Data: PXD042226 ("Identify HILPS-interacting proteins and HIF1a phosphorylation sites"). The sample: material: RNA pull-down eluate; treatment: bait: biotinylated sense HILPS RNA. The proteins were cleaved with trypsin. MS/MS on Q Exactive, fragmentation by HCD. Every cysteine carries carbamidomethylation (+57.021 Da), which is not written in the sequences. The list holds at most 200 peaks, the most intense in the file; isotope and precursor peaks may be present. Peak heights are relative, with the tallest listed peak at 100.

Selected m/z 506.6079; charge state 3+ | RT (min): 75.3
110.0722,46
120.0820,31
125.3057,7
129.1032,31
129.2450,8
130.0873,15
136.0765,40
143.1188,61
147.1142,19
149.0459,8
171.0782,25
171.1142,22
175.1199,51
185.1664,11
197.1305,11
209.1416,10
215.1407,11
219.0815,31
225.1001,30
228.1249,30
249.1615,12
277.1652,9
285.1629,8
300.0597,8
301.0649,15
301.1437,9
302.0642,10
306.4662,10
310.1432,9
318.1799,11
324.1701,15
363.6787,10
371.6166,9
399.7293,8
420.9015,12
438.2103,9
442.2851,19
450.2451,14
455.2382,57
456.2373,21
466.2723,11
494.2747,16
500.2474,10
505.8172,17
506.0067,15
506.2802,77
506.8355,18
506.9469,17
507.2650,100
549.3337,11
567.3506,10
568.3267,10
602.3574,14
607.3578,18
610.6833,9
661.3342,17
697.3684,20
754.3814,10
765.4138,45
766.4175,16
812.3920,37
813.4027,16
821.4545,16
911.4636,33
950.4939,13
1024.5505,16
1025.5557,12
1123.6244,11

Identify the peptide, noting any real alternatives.
GISHVIVDEIHE(me)R
Reliability: 0.90

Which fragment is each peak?
immonium H at 110.07, a2 at 143.12, b2 at 171.11, y1 at 175.12, internal SH at 225.10, y3++ at 228.12, y2 at 318.18, internal SHV at 324.17, y3-NH3 at 438.21, y3 at 455.24, y3 isotope at 456.24, b5 at 494.27, y4 at 568.33, b6 at 607.36, y5 at 697.37, y6 at 812.39, y6 isotope at 813.40, b8 at 821.45, y7 at 911.46, b9 at 950.49, y8 at 1024.55, y8 isotope at 1025.56, y9 at 1123.62

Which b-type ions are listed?
b2, b5, b6, b8 and b9.